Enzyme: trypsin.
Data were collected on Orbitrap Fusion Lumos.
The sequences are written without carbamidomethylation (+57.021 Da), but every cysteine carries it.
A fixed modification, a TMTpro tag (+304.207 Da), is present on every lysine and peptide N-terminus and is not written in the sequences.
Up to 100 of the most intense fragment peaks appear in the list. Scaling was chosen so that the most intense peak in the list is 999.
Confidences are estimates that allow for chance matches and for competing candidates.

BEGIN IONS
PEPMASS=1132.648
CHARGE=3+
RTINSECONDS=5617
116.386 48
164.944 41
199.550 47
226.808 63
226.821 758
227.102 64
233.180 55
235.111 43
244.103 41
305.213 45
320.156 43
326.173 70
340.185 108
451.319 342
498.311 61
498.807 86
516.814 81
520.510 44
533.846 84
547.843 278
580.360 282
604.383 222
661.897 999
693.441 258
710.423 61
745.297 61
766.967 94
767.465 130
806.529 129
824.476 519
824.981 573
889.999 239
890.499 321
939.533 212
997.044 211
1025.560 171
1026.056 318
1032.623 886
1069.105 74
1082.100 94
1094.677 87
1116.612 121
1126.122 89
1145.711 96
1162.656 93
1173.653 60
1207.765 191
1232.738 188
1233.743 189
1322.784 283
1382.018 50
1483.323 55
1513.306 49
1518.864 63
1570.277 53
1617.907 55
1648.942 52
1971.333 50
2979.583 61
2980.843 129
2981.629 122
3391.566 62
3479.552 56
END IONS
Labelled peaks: {"y1 +K": 451.319, "y2 +E": 580.360, "y3 +L": 693.441, "y4 +L": 806.529, "y6 +PE": 1032.623, "y6²⁺": 516.814, "y7 +L": 1145.711, "y8 +S": 1232.738, "b4²⁺": 498.311, "b5 +V": 1094.677, "b5²⁺": 547.843, "b6 +I": 1207.765, "b6²⁺": 604.383, "b7 +D": 1322.784, "b7²⁺": 661.897, "b8²⁺ +P": 710.423, "b9²⁺ +L": 766.967, "b10²⁺ +D": 824.476, "b11²⁺ +M": 889.999, "b12²⁺ +V": 939.533, "b13²⁺ +D": 997.044, "b14²⁺ +G": 1025.560, "b15²⁺ +I": 1082.100, "b16-H2O²⁺": 1116.612, "b17-NH3²⁺": 1173.653, "PE internal": 227.102, "LPE internal": 340.185, "whole tag": 305.213, "b9²⁺ 13C": 767.465, "b10²⁺ 13C": 824.981, "b11²⁺ 13C": 890.499, "b14²⁺ 13C": 1026.056, "y8 13C": 1233.743}
Top hit: SKGNVIDPLDMVDGISLPELLEK with an M+1 precursor
ID confidence: confident
Modified residues: only the fixed ones; Chemical formula: C133[13C]21H259N29[15N]6O46S; Intensity explained: 75%; Bonds covered: 18 of 22; Observed mass: 3394.922 Da (M+1 peak); Order not fixed by the main ion series: S1-N4, P18-E19